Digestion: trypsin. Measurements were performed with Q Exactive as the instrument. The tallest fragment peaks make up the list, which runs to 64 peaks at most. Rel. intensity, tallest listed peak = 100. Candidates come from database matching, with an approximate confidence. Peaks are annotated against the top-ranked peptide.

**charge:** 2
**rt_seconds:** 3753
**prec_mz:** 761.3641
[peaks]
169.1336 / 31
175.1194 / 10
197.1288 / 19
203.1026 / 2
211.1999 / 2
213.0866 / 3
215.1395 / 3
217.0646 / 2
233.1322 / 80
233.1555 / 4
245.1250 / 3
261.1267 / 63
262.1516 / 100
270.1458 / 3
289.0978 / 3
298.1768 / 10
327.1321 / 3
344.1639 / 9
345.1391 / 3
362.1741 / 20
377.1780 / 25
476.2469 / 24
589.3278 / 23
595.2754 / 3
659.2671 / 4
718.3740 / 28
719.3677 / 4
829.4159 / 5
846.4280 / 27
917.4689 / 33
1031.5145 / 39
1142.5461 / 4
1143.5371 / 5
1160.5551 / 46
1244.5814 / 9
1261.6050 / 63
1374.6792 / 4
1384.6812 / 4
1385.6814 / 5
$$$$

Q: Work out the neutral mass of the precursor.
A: Neutral mass: 1520.714 Da; formula: (m/z − 1.00728) × 2.

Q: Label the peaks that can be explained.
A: 175.12 y1 +R | 262.15 y2 +S | 377.18 y3 +D | 476.25 y4 +V | 589.33 y5 +L | 718.37 y6 +E | 846.43 y7 +Q | 917.47 y8 +A | 1031.51 y9 +N | 1160.56 y10 +E | 1261.61 y11 +T | 1374.68 y12 +L | 261.13 b2 +M(+15.99)L | 362.17 b3 +T | 245.13 y2-17 | 1142.55 y10-18 | 1143.54 y10-17 | 1244.58 y11-17 | 197.13 b2-64 | 298.18 b3-64 | 344.16 b3-18 | 659.27 b6-17 | 233.13 a2 | 215.14 int LT | 327.13 int TEN-18 | 345.14 int TEN

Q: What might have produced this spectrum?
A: M(+15.99)LTENAQELVDSR
ID confidence: 99%

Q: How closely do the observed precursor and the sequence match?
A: The expected m/z is 761.3643, making the error -0.3 ppm.

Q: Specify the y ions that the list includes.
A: y1, y2, y3, y4, y5, y6, y7, y8, y9, y10, y11 and y12.